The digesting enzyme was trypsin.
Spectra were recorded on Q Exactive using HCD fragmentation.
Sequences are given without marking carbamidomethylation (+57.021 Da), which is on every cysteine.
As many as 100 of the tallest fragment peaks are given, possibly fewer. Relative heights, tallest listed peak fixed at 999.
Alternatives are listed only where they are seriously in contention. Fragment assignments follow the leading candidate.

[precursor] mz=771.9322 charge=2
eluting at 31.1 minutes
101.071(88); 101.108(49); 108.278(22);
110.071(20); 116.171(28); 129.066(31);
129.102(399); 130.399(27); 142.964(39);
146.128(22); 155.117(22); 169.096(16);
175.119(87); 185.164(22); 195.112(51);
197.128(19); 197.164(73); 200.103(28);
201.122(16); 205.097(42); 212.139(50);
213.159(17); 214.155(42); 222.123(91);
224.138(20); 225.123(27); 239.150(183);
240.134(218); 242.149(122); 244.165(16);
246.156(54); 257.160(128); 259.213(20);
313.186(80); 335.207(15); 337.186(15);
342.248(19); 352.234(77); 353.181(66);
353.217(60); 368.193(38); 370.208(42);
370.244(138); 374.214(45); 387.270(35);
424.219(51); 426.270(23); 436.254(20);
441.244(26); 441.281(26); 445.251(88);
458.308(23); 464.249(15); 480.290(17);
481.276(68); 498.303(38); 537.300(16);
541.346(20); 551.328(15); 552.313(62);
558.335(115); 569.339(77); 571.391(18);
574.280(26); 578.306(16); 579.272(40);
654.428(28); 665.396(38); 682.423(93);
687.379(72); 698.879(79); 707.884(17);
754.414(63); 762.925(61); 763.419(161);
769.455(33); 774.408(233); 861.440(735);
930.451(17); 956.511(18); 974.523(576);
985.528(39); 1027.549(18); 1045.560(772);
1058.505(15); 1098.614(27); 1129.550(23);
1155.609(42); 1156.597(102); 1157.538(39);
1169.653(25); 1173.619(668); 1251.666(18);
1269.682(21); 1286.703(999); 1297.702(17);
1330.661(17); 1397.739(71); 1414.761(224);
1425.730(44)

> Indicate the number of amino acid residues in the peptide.
Peptide length = 14 residues.

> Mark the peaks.
175.119 [y1], 246.156 [y2], 374.214 [y3], 445.251 [y4], 558.335 [y5], 687.379 [y6], 774.408 [y7], 861.440 [y8], 974.523 [y9], 1045.560 [y10], 1173.619 [y11], 1286.703 [y12], 1414.761 [y13], 707.884 [y13^2], 257.160 [b2], 370.244 [b3], 498.303 [b4], 569.339 [b5], 682.423 [b6], 769.455 [b7], 985.528 [b9], 1098.614 [b10], 1169.653 [b11], 1297.702 [b12], 956.511 [y9-18], 1027.549 [y10-18], 1155.609 [y11-18], 1156.597 [y11-17], 578.306 [y11-18^2], 1269.682 [y12-17], 1397.739 [y13-17], 698.879 [y13-18^2], 239.150 [b2-18], 240.134 [b2-17], 352.234 [b3-18], 353.217 [b3-17], 480.290 [b4-18], 481.276 [b4-17], 551.328 [b5-18], 552.313 [b5-17], 665.396 [b6-17], 101.108 [a1], 342.248 [a3], 541.346 [a5], 654.428 [a6], 762.925 [precursor-18^2], 763.419 [precursor-17^2], 200.103 [int QA], 201.122 [int LS], 214.155 [int QL-28], 242.149 [int QL], 313.186 [int LQA], 370.208 [int QLQ], 426.270 [int LQAL], 441.244 [int QLQA], 101.071 [immonium Q]

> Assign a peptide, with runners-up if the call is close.
KQLQALSSELAQAR (prob. 99%)

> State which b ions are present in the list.
b2, b3, b4, b5, b6, b7, b9, b10, b11 and b12.